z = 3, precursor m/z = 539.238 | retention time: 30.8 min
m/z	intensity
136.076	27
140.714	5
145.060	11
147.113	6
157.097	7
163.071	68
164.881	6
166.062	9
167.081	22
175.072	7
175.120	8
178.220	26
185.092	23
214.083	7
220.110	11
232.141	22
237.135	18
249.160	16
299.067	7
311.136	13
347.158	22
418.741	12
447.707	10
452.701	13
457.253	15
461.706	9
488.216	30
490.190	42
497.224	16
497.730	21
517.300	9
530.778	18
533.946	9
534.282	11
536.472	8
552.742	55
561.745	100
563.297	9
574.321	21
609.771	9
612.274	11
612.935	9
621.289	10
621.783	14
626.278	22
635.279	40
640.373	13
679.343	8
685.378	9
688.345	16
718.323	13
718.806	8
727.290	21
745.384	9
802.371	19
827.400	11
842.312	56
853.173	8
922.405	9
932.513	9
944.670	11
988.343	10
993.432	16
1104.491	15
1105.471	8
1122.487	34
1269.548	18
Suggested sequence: ETSSHHSGVAEFPSSG (leaning, 75%); or other (doubtful, 25%)
Precursor neutral mass: 1614.692 Da
Labelled peaks:
561.75	b11++
163.07	y2
552.74	b11-H2O++
635.28	b12++
1122.49	b11
488.22	b10-H2O++
185.09	PS internal
626.28	b12-H2O++
167.08	PS-H2O internal
347.16	y4
1269.55	b12
497.22	b10++
993.43	b10
452.70	b9-H2O++
718.32	b14-H2O++
145.06	y2-H2O
922.41	b9
461.71	b9++
175.07	SS internal
157.10	GV internal

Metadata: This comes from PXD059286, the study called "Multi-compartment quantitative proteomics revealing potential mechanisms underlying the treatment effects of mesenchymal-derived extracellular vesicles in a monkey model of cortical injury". Taxonomy: Macaca mulatta. Recorded for this sample: material: depleted plasma; health: cortical injury of primary motor cortex; time: 14 days after injury (before second infusion). The peptides come from proteins digested with trypsin. The measurements used Orbitrap Fusion Lumos as the mass spectrometer and HCD for fragmentation.